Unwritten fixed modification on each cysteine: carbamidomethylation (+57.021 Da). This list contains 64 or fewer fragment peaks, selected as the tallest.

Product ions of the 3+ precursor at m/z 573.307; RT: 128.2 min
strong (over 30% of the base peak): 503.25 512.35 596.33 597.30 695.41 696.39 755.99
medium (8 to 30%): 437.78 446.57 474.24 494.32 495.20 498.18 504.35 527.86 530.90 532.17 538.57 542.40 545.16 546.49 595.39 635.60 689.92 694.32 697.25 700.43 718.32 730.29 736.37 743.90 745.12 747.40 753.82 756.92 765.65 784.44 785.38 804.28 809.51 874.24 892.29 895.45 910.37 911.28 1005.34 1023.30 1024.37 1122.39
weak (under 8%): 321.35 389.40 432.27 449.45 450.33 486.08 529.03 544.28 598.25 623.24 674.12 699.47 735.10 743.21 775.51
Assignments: [(321.35, "y3"), (449.45, "y4"), (596.33, "y5"), (695.41, "y6"), (895.45, "y8"), (765.65, "y14²⁺"), (623.24, "b6"), (736.37, "b7"), (910.37, "b9"), (512.35, "b10²⁺"), (635.60, "b12²⁺"), (699.47, "b13²⁺"), (755.99, "b14²⁺"), (784.44, "b15²⁺"), (432.27, "y4-NH3"), (718.32, "b7-H2O"), (503.25, "b10-H2O²⁺"), (775.51, "b15-H2O²⁺"), (597.30, "y5 13C"), (696.39, "y6 13C"), (911.28, "b9 13C")]
Putative peptide: STAM[+15.9949]DTLSSLVFQLGK[+4.0251]
How sure: almost certain
Also possible: none found
Mods: oxidation on M4 and a SILAC label on K16
Molecular formula: C74H120[2H]4N18O26S
Monoisotopic mass: 1716.8906 Da
Explained intensity: 51%
Cleavages seen: 11 of 15
Protein's organism: Homo sapiens
Precursor neutral mass: 1716.899 Da
Order not shown by the fragments: S1-T2, A3-T6

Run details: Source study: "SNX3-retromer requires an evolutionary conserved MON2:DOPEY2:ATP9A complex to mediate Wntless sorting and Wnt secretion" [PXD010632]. Origin (species): Homo sapiens. Recorded for this sample: strain: RPE-1; material: cell lysate; extract: GFP nanotrap immunoprecipitation; silac channels: GFP (light), GFP-SNX3 (medium), GFP-SNX12 (heavy). The digestion used trypsin. Spectra were recorded on LTQ Orbitrap Velos using CID fragmentation. Low-resolution MS/MS; allow 0.5 m/z on fragment masses.